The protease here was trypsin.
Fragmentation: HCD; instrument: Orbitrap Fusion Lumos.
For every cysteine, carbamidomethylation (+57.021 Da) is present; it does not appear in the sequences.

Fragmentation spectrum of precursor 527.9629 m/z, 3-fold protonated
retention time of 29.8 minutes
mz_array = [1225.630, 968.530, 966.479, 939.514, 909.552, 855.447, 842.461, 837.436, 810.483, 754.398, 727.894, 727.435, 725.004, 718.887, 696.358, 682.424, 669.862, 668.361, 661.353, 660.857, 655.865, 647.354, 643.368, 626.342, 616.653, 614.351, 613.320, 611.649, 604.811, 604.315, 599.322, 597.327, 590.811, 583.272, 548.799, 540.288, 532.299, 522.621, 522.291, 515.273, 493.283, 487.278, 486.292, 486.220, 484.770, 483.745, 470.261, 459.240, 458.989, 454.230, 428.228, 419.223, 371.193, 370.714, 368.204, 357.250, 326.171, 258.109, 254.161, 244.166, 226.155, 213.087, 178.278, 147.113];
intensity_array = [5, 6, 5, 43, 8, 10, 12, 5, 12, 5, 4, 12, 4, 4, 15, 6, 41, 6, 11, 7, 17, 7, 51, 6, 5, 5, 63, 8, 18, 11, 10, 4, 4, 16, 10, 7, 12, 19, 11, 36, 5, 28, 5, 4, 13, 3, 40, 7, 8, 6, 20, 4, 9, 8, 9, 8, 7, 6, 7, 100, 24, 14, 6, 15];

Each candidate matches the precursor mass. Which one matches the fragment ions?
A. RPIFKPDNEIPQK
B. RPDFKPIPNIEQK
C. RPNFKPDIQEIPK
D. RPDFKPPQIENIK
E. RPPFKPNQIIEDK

C fits best.

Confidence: firm, 99%
Ion assignments: 244.166: y2 | 613.320: b10++ | 643.368: b5 | 939.514: y8 | 669.862: b11++ | 470.261: y8++ | 515.273: b4 | 487.278: a4 | 226.155: y2-H2O | 428.228: b7++ | 522.621: parent-NH3+++ isotope | 604.811: b10-NH3++ | 655.865: y11-H2O++ | 583.272: internal PDIQE | 696.358: internal PDIQEI | 147.113: y1 | 213.087: internal PD | 484.770: b8++ | 727.435: y6 | 842.461: y7 | 522.291: parent-NH3+++ | 661.353: b11-NH3++ | 604.315: b10-H2O++ | 548.799: b9++ | 855.447: b7 | 368.204: b3 | 371.193: internal IQE | 357.250: y3 | 370.714: b6++ | 660.857: b11-H2O++ | 254.161: b2 | 326.171: internal PDI | 540.288: b9-NH3++ | 626.342: b5-NH3 | 454.230: internal PDIQ | 968.530: b8 | 258.109: internal QE | 614.351: y5 | 486.292: y4 | 837.436: b7-H2O | 1225.630: b10 | 597.327: y5-NH3 | 486.220: internal DIQE | 419.223: b7-H2O++